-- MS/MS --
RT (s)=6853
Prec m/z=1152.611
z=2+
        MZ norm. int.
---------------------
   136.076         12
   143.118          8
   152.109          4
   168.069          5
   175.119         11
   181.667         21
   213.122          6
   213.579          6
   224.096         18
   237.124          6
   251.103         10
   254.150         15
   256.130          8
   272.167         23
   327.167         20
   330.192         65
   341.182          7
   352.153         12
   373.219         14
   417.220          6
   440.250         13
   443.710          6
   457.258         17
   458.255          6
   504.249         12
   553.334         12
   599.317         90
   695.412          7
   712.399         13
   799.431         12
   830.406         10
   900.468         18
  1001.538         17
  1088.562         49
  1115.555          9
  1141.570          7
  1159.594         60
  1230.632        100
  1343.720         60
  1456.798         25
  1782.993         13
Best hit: GLTYSPTGALLAASTTSLPETPR, probability 0.99
PTMs: none | Chemical formula: C101H166N26O35 | Share of listed intensity explained: 77% | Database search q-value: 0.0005
Ion assignments:
  136.076 Imm-Y
  143.118 a2
  175.119 y1
  251.103 int. YS
  254.150 b3-H2O
  256.130 int. PTG
  272.167 y2
  327.167 int. PTGA
  352.153 int. TYS
  373.219 y3
  417.220 b4-H2O
  440.250 int. PTGAL
  504.249 b5-H2O
  553.334 int. PTGALL
  599.317 y5
  712.399 y6
  799.431 y7
  830.406 b9-H2O
  900.468 y8
  1001.538 y9
  1088.562 y10
  1141.570 y11-H2O
  1159.594 y11
  1230.632 y12
  1343.720 y13
  1456.798 y14

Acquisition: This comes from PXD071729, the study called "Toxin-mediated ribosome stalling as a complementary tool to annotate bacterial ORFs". The specimen is from Mycobacterium tuberculosis H37Rv. Enzyme: trypsin. Acquired on Orbitrap Eclipse.